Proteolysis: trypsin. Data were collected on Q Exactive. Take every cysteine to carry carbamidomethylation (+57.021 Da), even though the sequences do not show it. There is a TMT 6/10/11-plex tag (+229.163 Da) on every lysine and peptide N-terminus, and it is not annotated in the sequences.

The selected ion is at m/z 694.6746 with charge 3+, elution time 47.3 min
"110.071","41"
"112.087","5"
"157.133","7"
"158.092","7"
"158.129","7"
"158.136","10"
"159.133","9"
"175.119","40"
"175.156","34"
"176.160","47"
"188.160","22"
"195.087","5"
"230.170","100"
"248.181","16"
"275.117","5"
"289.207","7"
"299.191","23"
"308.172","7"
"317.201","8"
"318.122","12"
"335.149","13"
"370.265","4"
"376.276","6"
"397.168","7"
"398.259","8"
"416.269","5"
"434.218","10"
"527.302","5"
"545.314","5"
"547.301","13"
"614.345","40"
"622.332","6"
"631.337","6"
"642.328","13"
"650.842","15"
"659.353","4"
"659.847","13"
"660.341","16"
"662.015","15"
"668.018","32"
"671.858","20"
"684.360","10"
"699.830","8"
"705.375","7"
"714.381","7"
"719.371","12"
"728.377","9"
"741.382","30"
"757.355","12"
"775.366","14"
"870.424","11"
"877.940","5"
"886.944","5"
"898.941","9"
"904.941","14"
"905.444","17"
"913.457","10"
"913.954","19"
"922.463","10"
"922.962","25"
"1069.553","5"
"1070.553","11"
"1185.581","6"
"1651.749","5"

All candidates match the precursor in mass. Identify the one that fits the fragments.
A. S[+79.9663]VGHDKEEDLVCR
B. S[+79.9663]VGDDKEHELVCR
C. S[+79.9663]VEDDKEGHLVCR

C, sequence S[+79.9663]VEDDKEGHLVCR. Matched ions (b and y): 5 for A, 5 for B and 11 for C.

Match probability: 99%
Peak annotations: 230.170 whole tag; 110.071 immonium H; 175.119 y1; 614.345 y8²⁺; 741.382 y6; 671.858 y9²⁺; 662.015 precursor-H3PO4³⁺; 650.842 b8-H3PO4²⁺; 335.149 y2; 547.301 y4; 642.328 b4-H3PO4; 719.371 b9-H3PO4²⁺; 318.122 y2-NH3; 757.355 b5-H3PO4; 870.424 y7; 434.218 y3; 684.360 y5; 398.259 b2-H3PO4; 699.830 b8²⁺; 397.168 b1; 158.092 y1-NH3; 308.172 internal GHL; 622.332 b7-H3PO4²⁺; 112.087 immonium R-NH3; 527.302 b3-H3PO4; 659.353 internal DKEG